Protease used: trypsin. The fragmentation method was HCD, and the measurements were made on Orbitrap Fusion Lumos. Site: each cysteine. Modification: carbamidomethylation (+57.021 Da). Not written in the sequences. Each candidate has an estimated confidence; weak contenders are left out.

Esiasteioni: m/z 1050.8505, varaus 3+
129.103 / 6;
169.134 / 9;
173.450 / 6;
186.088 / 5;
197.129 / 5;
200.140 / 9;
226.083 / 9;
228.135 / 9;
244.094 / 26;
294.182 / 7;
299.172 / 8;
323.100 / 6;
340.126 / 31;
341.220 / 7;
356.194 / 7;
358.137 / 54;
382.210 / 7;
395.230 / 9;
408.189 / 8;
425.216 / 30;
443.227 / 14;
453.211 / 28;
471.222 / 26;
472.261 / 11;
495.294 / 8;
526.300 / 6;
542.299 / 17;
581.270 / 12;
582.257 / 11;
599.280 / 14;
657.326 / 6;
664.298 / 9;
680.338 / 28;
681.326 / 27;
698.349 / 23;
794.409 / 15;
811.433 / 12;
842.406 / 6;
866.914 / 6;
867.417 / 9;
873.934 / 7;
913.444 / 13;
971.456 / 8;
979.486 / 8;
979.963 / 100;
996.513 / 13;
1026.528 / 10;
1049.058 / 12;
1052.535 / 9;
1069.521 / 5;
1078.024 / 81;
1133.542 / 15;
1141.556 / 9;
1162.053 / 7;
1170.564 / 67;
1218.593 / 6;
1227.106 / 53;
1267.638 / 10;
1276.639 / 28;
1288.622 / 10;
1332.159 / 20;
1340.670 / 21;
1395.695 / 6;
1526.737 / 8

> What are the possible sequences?
ENNIQVLGQPVPESDNKFDIANADFTFK (confidence 0.99)

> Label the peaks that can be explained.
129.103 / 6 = y1-H2O;
169.134 / 9 = int(PV-CO);
173.450 / 6 = ?;
186.088 / 5 = int(GQ);
197.129 / 5 = int(PV);
200.140 / 9 = int(NI-CO);
226.083 / 9 = b2-H2O;
228.135 / 9 = int(NI);
244.094 / 26 = b2;
294.182 / 7 = y2;
299.172 / 8 = int(LGQ);
323.100 / 6 = ?;
340.126 / 31 = b3-H2O;
341.220 / 7 = int(IQV);
356.194 / 7 = int(NIQ);
358.137 / 54 = b3;
382.210 / 7 = int(GQPV);
395.230 / 9 = y3;
408.189 / 8 = ?;
425.216 / 30 = ?;
443.227 / 14 = a4;
453.211 / 28 = b4-H2O;
471.222 / 26 = b4;
472.261 / 11 = ?;
495.294 / 8 = ?;
526.300 / 6 = ?;
542.299 / 17 = y4;
581.270 / 12 = b5-H2O;
582.257 / 11 = b5-NH3;
599.280 / 14 = b5;
657.326 / 6 = y5;
664.298 / 9 = ?;
680.338 / 28 = b6-H2O;
681.326 / 27 = b6-NH3;
698.349 / 23 = b6;
794.409 / 15 = b7-NH3;
811.433 / 12 = b7;
842.406 / 6 = y7;
866.914 / 6 = y15^2;
867.417 / 9 = y15^2+i;
873.934 / 7 = ?;
913.444 / 13 = y8;
971.456 / 8 = y17-NH3^2;
979.486 / 8 = b9-NH3;
979.963 / 100 = y17^2;
996.513 / 13 = b9;
1026.528 / 10 = y9;
1049.058 / 12 = ?;
1052.535 / 9 = ?;
1069.521 / 5 = ?;
1078.024 / 81 = y19^2;
1133.542 / 15 = y20-NH3^2;
1141.556 / 9 = y10;
1162.053 / 7 = y21-NH3^2;
1170.564 / 67 = y21^2;
1218.593 / 6 = y22-NH3^2;
1227.106 / 53 = y22^2;
1267.638 / 10 = y23-H2O^2;
1276.639 / 28 = y23^2;
1288.622 / 10 = y11;
1332.159 / 20 = y24-NH3^2;
1340.670 / 21 = y24^2;
1395.695 / 6 = ?;
1526.737 / 8 = ?

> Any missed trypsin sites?
1, after K17.

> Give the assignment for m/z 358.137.
m/z 358.137, ion b3, the first 3 residues (ENN), charge 1+.